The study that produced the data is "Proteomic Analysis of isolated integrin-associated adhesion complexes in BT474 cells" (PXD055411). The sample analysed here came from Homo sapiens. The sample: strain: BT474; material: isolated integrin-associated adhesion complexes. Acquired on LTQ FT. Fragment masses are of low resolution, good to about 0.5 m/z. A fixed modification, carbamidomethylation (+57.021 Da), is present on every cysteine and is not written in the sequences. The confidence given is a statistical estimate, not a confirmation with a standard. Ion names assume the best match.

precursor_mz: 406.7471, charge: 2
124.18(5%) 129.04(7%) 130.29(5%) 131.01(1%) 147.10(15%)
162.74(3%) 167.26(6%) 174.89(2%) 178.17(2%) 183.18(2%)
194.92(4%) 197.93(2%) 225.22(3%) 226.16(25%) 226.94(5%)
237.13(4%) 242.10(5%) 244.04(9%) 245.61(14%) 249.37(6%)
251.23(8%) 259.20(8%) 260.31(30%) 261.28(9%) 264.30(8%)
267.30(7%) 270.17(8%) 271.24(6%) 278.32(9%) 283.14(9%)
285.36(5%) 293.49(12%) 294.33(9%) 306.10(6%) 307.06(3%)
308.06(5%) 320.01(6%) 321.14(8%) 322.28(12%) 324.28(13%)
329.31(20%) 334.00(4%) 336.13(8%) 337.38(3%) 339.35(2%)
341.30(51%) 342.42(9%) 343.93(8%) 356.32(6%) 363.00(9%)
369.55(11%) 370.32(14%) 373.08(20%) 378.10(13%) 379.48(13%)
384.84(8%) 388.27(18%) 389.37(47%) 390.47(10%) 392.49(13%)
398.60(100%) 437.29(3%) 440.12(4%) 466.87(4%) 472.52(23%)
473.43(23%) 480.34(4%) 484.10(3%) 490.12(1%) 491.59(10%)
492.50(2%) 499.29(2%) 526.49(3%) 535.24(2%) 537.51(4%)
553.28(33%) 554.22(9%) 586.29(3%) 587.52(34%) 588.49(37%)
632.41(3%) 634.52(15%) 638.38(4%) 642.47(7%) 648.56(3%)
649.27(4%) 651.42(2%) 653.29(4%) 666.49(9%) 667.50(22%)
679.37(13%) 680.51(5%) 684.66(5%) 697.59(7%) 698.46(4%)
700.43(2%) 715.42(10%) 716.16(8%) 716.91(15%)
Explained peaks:
147.10: y1
373.08: y3
587.52: y5
226.16: b2
666.49: b6
259.20: y2-17
649.27: b6-17
398.60: precursor-17^2+
Peptide: KPTLPEK
P(correct): 35%
Alternatives: KVP[+15.9949]VP[+15.9949]P[+15.9949]K [25%]
More than one sequence is compatible with the scan.